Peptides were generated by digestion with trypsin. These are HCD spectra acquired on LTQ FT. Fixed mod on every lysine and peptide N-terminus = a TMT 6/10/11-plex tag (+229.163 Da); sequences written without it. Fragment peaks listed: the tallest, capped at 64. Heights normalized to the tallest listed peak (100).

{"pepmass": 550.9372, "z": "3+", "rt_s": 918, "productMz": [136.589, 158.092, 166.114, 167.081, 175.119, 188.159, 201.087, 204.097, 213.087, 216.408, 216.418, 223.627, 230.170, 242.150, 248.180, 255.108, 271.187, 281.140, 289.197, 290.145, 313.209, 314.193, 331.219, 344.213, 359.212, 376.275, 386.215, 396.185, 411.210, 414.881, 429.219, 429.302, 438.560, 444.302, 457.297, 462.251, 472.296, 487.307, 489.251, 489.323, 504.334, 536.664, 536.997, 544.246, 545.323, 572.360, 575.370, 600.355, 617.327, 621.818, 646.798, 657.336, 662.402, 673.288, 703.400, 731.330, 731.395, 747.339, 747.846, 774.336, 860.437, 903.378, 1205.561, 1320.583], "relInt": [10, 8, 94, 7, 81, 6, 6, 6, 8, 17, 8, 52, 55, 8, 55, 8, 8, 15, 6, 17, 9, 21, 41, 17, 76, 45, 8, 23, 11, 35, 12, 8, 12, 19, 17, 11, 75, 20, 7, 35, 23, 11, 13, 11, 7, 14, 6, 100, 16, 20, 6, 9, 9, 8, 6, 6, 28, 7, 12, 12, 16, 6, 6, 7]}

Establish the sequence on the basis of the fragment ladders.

The neutral mass calculated from the precursor m/z 550.9372 and charge 3+ is 1649.790 Da.

Take a proton (1.007) as the start and read the b series from the N-terminus:
b1 359.212: +358.205 = E with the terminal +229.16
b2 472.296: +113.084 = L/I
b3 600.355: +128.059 = Q
b4 731.395: +131.040 = M
b5 860.437: +129.042 = perhaps E
b? 1205.561: +345.124 = a gap of unknown composition
b? 1320.583: +115.022 = D
Subtract the last b ion from the whole peptide (MH+, less water): 312.20 = perhaps R + R

These steps get as far as ELQM[129.042][345.124]D[312.20], leaving the gaps open. Read L as L or I.

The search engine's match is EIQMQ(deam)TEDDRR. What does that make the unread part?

129.042: Q(deam), 129.043 by calculation
345.124: TED, 345.117 by calculation
312.20: RR, 312.202 by calculation
The whole peptide comes to 1649.788 Da, against 1649.790 measured.

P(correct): 0.99
Ions assigned: 158.092 y1-17, 166.114 y2^2, 175.119 y1, 223.627 y3^2, 230.170 whole tag, 242.150 int IQ, 281.140 y4^2, 313.209 y2-18, 314.193 y2-17, 331.219 y2, 359.212 b1, 396.185 y6^2, 429.219 y3-17, 444.302 a2, 472.296 b2, 544.246 y4-17, 572.360 a3, 600.355 b3, 646.798 y10^2, 673.288 y5-17, 703.400 a4, 731.395 b4, 774.336 y6-17, 860.437 b5, 903.378 y7-17, 1205.561 b8, 1320.583 b9